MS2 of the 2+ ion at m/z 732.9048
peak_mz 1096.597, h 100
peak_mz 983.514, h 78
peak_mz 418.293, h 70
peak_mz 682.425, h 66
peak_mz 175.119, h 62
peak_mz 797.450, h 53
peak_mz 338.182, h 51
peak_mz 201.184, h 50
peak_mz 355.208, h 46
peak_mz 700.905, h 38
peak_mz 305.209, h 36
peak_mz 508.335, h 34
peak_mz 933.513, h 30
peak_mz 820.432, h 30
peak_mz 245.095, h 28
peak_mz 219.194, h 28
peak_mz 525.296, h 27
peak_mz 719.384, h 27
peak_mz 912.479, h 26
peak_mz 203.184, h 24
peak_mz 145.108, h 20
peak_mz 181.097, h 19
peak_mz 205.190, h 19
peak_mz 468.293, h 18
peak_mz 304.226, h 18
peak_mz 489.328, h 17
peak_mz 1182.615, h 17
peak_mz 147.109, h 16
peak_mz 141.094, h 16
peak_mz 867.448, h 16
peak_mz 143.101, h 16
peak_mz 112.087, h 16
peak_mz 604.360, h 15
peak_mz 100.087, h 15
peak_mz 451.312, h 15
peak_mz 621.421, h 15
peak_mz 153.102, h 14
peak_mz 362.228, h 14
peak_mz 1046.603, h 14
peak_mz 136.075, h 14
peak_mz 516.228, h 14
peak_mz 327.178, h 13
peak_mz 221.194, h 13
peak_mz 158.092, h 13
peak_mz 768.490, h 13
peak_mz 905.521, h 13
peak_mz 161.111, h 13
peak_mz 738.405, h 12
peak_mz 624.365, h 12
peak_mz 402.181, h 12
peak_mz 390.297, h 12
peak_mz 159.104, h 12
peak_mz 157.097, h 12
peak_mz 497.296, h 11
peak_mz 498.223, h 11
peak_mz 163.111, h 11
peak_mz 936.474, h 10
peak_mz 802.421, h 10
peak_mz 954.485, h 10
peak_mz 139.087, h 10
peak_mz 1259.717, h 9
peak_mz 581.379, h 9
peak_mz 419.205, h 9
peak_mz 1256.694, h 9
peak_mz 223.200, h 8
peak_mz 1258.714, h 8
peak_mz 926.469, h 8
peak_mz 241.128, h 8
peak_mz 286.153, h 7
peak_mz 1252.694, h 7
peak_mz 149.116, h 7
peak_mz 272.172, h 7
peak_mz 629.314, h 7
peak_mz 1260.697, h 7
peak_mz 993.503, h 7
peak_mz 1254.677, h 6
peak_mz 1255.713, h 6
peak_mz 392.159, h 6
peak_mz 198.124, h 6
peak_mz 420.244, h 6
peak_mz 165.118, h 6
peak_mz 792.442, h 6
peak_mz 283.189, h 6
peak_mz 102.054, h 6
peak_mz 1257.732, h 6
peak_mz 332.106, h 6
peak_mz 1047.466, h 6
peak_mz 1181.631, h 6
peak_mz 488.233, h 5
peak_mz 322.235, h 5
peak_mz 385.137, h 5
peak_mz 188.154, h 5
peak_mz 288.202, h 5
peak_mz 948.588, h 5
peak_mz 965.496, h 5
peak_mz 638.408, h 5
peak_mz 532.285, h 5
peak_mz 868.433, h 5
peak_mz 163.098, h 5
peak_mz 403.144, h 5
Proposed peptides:
* [iTRAQ8plex]-IADDTILPM[Oxidation]R - 99%
Mass error: -0.7 ppm
Matched intensity: 42%
Protein's organism: Phaeodactylum tricornutum
Peak labels: Imm-R-NH3 (112.087) | y1-NH3 (158.092) | y1 (175.119) | intact tag (305.209) | y3-CH4SO (355.208) | a1 (390.297) | y3-NH3 (402.181) | b1 (418.293) | y3 (419.205) | y4-CH4SO (468.293) | b2 (489.328) | y4 (532.285) | b3 (604.360) | y6-CH4SO (682.425) | precursor-CH4SO++ (700.905) | b4 (719.384) | a5 (792.442) | y7-CH4SO (797.450) | b5-H2O (802.421) | b5 (820.432) | a6 (905.521) | y8-CH4SO (912.479) | b6 (933.513) | y9-CH4SO (983.514) | b7 (1046.603)

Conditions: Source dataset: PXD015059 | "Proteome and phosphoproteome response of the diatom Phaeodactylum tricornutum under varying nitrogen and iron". organism=Phaeodactylum tricornutum. Experimental condition: material: cells. Protease: trypsin. Mass spectrometer: LTQ Orbitrap Velos.